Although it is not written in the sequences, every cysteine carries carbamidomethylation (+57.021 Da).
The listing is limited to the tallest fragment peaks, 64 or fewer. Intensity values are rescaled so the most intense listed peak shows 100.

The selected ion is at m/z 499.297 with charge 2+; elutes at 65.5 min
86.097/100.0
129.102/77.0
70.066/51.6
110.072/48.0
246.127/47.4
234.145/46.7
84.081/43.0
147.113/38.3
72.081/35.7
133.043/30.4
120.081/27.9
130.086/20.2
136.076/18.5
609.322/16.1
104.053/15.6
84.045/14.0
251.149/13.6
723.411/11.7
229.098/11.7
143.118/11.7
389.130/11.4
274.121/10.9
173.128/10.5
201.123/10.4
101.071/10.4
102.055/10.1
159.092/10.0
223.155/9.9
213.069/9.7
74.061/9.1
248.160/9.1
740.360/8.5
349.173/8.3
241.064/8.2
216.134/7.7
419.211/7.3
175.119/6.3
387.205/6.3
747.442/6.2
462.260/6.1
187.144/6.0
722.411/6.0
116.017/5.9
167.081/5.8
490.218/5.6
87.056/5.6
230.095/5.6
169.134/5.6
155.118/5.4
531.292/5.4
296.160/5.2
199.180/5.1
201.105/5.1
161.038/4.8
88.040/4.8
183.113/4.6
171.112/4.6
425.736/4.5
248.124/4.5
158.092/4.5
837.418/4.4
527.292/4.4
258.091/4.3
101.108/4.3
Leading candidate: HLLCLLTK
Estimated probability: 80%
Fragment annotation: 74.061 (immonium T); 84.081 (immonium K-NH3); 86.097 (immonium L/I); 101.108 (immonium K); 110.072 (immonium H); 129.102 (y1-H2O+); 130.086 (y1-NH3+); 133.043 (immonium C(cam)); 147.113 (y1+); 223.155 (a2+); 248.160 (y2+); 251.149 (b2+); 387.205 (int. LLC); 747.442 (y6+)

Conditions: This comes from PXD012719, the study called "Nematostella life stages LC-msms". Sample from Nematostella vectensis. Digestion: trypsin. How were the spectra acquired? On Q Exactive, using HCD.